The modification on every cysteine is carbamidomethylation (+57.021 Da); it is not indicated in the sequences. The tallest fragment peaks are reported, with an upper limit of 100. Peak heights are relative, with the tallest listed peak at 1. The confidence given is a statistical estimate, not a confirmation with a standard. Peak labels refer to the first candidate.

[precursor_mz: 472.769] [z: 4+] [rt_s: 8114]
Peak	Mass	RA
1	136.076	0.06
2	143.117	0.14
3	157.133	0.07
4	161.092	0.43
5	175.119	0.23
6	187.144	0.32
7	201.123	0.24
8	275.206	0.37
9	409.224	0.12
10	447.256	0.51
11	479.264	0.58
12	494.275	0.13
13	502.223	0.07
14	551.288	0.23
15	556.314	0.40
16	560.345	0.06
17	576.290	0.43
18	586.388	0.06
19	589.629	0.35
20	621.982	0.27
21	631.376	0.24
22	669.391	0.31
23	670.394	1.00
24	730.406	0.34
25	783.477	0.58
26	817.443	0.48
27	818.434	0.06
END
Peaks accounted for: b2 201.123; y2 275.206; y8^2 409.224; y4 447.256; y10^2 494.275; y11-17^2 551.288; b11-17^2 556.314; y5 560.345; y6 631.376; y8 817.443
Proposed peptide: VTKITLNMGLGEAIGDKK
Probability correct: 90%
Calculated monoisotopic mass: 1887.0499 Da; Backbone bonds with an ion: 7 of 17; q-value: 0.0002; Source protein: Large ribosomal subunit protein uL5 (rplE, Q88QM3); Protein positions: 31-48; Measured neutral mass: 1887.047 Da

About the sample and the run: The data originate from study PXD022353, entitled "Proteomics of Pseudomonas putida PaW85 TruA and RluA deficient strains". Source species: Pseudomonas putida KT2440. Recorded for this sample: strain: PaW85 (KT2440 isogenic); material: whole cells; genotype: rluA deletion; medium: M9 glucose + casamino acids; time: mid-log phase. Proteins were proteolysed with trypsin. Instrument of acquisition: LTQ Orbitrap XL.